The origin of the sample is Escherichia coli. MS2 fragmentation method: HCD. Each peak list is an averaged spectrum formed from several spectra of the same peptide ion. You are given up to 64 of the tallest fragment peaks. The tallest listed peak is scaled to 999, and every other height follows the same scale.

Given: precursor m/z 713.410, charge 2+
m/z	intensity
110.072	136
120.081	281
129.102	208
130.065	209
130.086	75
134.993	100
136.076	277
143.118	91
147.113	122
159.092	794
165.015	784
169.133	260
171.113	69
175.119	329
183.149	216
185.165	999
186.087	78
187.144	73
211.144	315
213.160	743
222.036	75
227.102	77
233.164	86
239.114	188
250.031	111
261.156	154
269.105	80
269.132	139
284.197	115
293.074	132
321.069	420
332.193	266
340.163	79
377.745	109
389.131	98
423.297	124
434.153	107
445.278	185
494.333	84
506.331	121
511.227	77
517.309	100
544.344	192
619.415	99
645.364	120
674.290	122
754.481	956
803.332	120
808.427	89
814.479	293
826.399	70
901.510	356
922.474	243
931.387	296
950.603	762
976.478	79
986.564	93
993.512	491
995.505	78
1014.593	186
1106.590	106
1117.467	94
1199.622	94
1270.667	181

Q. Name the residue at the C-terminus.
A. The residue is lysine (K).

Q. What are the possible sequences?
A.
1. IVAGC(diox)PVPIVIAGGK (prob. 0.99)

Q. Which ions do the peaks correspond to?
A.
- y1-H2O, 129.102
- y1-NH3, 130.086
- y1, 147.113
- a2, 185.165
- internal-AGG, 186.087
- b2, 213.160
- y3, 261.156
- b3, 284.197
- y4, 332.193
- y8 2+, 377.745
- internal-PIVI, 423.297
- y5, 445.278
- internal-PIVIA, 494.333
- internal-PVPIV, 506.331
- y6, 544.344
- internal-PVPIVI, 619.415
- y8, 754.481
- y10, 950.603